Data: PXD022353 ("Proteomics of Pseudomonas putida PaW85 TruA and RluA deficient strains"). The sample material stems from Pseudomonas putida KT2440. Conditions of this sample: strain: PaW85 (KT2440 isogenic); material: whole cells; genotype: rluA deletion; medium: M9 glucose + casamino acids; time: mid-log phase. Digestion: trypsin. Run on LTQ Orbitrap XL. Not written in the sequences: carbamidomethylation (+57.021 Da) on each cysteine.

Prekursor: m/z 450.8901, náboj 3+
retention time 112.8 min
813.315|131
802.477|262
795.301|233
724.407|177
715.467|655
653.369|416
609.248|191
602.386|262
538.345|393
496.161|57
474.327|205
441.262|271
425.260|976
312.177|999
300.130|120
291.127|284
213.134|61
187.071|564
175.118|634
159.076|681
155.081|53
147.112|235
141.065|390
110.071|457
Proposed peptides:
* ESHCLADLLHR 99%
Formula: C56H91N19O18S | Mass error: -1.9 ppm | Matched intensity: 69% | Organism: Pseudomonas putida
Matched peaks:
175.118	y1
312.177	y2
425.260	y3
213.134	y3++
538.345	y4
653.369	y5
724.407	y6
813.315	b7
496.161	b4-H2O
609.248	b5-H2O
795.301	b7-H2O
159.076	int(AD-CO)
187.071	int(AD)
110.071	imm(H)